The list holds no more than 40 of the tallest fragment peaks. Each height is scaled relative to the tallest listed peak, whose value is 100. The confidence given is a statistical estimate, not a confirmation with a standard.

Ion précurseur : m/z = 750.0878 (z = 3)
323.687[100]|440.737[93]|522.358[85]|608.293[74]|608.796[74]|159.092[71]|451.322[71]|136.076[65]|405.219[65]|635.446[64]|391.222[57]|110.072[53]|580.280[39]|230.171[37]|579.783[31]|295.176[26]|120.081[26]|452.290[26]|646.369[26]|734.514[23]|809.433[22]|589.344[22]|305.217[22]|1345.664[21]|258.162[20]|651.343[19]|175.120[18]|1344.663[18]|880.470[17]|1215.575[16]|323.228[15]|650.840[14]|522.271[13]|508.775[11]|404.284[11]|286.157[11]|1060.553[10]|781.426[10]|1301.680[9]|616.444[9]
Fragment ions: 451.322 = y1 +K(tmtpro) | 522.358 = y2 +A | 635.446 = y3 +I | 734.514 = y4 +V | 452.290 = b1 +(tmtpro)-F | 589.344 = b2 +H | 295.176 = b2^2+ | 646.369 = b3 +G | 323.687 = b3^2+ | 809.433 = b4 +Y | 405.219 = b4^2+ | 880.470 = b5 +A | 440.737 = b5^2+ | 522.271 = b6^2+ +Y | 579.783 = b7^2+ +D | 1215.575 = b8 +G | 608.293 = b8^2+ | 258.162 = internal WV-28 | 286.157 = internal WV | 110.072 = immonium H | 120.081 = immonium F | 136.076 = immonium Y | 159.092 = immonium W | 305.217 = intact tag | 580.280 = b7^2+ isotope | 608.796 = b8^2+ isotope
Leading candidate: (tmtpro)-FHGYAYDGIWVIAK(tmtpro) (almost certain, 99%)
Formula: C97[13C]14H160N20[15N]4O25
Theoretical neutral mass: 2247.2338 Da
Explained intensity: 82%
Bond coverage: 12 of 13
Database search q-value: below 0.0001
Source protein: Gamma-aminobutyric acid type B receptor subunit 2 (Gabbr2, Q80T41)
Position in protein: 353-366

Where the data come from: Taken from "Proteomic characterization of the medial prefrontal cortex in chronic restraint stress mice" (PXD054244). Sample origin: Mus musculus. Experimental condition: material: medial prefrontal cortex. The peptides come from proteins digested with trypsin. The instrument in this experiment was Orbitrap Fusion Lumos.